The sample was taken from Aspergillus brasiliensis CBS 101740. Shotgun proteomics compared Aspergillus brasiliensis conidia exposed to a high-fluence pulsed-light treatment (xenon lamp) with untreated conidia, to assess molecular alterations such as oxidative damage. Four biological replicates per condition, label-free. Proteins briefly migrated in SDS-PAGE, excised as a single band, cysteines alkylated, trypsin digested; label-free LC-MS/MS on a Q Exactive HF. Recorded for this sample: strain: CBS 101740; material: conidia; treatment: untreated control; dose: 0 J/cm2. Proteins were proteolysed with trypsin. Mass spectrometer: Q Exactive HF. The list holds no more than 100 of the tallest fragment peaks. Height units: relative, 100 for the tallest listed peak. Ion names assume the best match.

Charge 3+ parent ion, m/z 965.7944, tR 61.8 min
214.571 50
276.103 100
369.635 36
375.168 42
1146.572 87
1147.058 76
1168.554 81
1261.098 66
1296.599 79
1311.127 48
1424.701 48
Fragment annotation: b2 (276.103), b3 (375.168), y20²⁺ (1146.572), y10 (1168.554), y22²⁺ (1261.098), y11 (1296.599), y12 (1424.701)
Candidates:
1) M(+15.99)QVDNPQETVEAIKQGEIDESLYSR, probability 90%
Elemental formula: C121H195N33O47S | Calculated mass: 2894.3604 Da | Precursor mass error: +0.3 ppm | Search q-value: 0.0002 | Precursor neutral mass: 2894.361 Da